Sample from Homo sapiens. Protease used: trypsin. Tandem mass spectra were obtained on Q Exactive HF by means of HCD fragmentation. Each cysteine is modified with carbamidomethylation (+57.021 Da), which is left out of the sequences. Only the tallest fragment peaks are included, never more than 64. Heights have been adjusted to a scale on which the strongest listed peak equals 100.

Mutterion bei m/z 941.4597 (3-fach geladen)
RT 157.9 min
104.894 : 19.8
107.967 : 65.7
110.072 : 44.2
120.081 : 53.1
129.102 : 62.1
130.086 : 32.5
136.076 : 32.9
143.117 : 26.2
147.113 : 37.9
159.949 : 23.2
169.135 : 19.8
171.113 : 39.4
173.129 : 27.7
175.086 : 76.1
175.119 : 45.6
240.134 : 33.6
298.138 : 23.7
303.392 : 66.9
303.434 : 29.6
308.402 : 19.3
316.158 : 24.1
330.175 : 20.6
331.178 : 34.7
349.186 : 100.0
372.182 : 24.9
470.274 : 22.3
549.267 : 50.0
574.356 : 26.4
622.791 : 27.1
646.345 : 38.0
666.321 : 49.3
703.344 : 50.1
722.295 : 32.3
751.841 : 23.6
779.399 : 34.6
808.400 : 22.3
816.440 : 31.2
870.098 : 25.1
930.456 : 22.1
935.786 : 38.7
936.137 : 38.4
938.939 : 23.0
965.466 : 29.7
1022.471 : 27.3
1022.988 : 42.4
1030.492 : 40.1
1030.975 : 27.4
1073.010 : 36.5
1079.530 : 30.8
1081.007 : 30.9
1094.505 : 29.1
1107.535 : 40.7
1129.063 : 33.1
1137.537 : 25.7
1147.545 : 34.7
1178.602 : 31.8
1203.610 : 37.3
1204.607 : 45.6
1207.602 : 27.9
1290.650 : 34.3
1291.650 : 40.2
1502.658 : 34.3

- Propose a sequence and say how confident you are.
  VDTVNHLADELINSGHSDAATIAEW[+15.9949]K
Estimated probability: 90%

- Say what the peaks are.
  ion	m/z
immonium H	110.07
y1-H2O	129.10
y1-NH3	130.09
y1	147.11
b3-H2O	298.14
y2	349.19
y4	549.27
y11 2+	622.79
b6	666.32
y14 2+	751.84
b7	779.40
y15 2+	808.40
y7-H2O	816.44
prec-NH3 3+	935.79
b9	965.47
y19 2+	1022.47
b20 2+	1030.49
b21 2+	1081.01
b10	1094.51
y10	1107.54
b22 2+	1137.54
y21 2+	1147.55
b11	1207.60
y14	1502.66